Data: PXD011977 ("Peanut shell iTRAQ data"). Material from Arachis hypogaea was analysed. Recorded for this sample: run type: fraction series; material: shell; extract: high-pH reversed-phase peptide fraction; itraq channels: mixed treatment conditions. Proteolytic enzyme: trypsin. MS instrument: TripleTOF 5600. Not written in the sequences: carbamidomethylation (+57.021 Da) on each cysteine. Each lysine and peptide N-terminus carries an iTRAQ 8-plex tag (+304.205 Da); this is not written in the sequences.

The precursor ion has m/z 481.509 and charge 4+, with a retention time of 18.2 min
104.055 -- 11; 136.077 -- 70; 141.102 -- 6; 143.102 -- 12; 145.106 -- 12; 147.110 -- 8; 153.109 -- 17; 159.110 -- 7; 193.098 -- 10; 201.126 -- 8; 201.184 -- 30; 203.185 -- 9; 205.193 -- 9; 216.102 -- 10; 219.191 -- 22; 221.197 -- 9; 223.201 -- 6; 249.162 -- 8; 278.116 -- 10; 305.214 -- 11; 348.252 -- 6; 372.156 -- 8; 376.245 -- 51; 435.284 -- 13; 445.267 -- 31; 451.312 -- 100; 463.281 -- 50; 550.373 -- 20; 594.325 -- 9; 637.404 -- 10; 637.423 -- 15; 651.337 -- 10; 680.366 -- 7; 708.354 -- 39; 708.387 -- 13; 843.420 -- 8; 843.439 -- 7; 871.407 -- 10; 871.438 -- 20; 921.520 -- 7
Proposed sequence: ASMGGYISSQSVK (confidence 0.99)
Modifications: only the fixed ones
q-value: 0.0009
Neutral mass: 1922.007 Da
Ions assigned: 451.31: y1; 136.08: imm Y; 376.25: b1; 463.28: b2; 708.35: b5; 445.27: b2-H2O; 871.44: b6; 550.37: y2; 637.42: y3; 435.28: a2; 104.06: imm M; 651.34: b4; 594.33: b3; 680.37: a5; 921.52: y6-H2O; 348.25: a1